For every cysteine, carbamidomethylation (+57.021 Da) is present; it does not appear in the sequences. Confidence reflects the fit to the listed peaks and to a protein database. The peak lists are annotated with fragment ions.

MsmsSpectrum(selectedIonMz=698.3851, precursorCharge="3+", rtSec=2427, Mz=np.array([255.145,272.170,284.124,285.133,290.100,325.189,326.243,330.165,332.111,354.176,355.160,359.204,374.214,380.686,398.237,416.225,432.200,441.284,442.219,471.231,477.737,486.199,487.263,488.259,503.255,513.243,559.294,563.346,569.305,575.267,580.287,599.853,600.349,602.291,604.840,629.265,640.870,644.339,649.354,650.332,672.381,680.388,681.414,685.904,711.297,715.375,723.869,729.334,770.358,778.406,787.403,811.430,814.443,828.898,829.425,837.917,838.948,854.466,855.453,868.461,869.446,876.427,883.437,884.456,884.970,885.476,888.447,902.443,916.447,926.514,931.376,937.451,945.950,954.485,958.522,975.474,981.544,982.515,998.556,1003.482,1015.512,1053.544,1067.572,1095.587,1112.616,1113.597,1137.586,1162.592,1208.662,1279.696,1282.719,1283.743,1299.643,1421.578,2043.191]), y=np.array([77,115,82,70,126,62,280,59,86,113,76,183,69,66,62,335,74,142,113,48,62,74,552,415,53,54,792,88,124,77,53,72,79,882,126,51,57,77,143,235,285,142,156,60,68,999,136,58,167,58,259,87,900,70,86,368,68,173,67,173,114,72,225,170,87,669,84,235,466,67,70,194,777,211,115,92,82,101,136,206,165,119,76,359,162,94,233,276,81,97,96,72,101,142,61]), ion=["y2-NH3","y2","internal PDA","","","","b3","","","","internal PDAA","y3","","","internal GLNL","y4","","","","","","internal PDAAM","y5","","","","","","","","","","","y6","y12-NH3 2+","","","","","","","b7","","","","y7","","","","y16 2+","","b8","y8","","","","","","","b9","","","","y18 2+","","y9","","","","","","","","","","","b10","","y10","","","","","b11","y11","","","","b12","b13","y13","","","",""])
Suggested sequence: LLVPDAAMGLNLAVLDAGSPR (prob. 99%)
Modified residues: none
Precursor error: -0.8 ppm
Protein match: DNA-directed DNA polymerase (holA, Q1D8K5)
Precursor neutral mass: 2092.133 Da
Order not shown by the fragments: L1-V3, P4-D5, P20-R21
Probable second peptide in the scan: SDSEDLFHFVEDIANQAR (3+, m/z 698.32): b3 290.100, y3 374.214, y4 488.259, y5 559.294, y6 672.381, y7 787.403, y8 916.447, b8 931.376, y9 1015.512, y10 1162.592, y11 1299.643, b12 1421.578

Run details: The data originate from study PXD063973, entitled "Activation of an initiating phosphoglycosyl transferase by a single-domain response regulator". Sample origin: Myxococcus xanthus DK 1622. Sample details: strain: DK1622 background; material: cells. Digest: trypsin. Note that the data were acquired on Orbitrap Exploris 480 with HCD fragmentation.